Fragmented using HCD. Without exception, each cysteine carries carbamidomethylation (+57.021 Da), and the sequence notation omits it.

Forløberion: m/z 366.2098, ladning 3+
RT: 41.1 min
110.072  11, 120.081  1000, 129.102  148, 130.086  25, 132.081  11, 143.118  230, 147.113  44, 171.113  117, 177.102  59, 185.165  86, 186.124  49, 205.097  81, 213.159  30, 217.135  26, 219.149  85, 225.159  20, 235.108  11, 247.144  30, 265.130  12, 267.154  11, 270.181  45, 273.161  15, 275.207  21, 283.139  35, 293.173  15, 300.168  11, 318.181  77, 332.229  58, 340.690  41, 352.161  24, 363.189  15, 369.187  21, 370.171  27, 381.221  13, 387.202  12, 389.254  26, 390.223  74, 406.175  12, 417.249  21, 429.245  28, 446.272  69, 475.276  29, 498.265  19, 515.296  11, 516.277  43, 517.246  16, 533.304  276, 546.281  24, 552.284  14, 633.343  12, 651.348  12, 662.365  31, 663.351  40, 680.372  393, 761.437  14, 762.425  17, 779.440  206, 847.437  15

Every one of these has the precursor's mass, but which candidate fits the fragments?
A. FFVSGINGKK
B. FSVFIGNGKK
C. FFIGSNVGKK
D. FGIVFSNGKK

The answer is D, FGIVFSNGKK. Matched b and y ions by option: 6 for A, 7 for B, 5 for C and 15 for D.

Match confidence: confident, 99%
Fragment ions: 120.081 -> imm. F; 129.102 -> y1-H2O; 130.086 -> y1-NH3; 143.118 -> internal GI-CO; 147.113 -> y1; 171.113 -> internal GI; 177.102 -> a2; 185.165 -> internal IV-CO; 186.124 -> internal GK; 205.097 -> b2; 213.159 -> internal IV; 219.149 -> internal VF-CO; 235.108 -> internal FS; 247.144 -> internal VF; 267.154 -> y5 2+; 270.181 -> internal GIV; 275.207 -> y2; 300.168 -> b3-H2O; 318.181 -> b3; 332.229 -> y3; 340.690 -> y6 2+; 381.221 -> y7-H2O 2+; 387.202 -> internal SNGK; 389.254 -> a4; 390.223 -> y7 2+; 406.175 -> internal FSNG; 417.249 -> b4; 429.245 -> y4-NH3; 446.272 -> y4; 475.276 -> y9 2+; 515.296 -> y5-H2O; 516.277 -> y5-NH3; 533.304 -> y5; 633.343 -> b6-H2O; 651.348 -> b6; 662.365 -> y6-H2O; 663.351 -> y6-NH3; 680.372 -> y6; 761.437 -> y7-H2O; 779.440 -> y7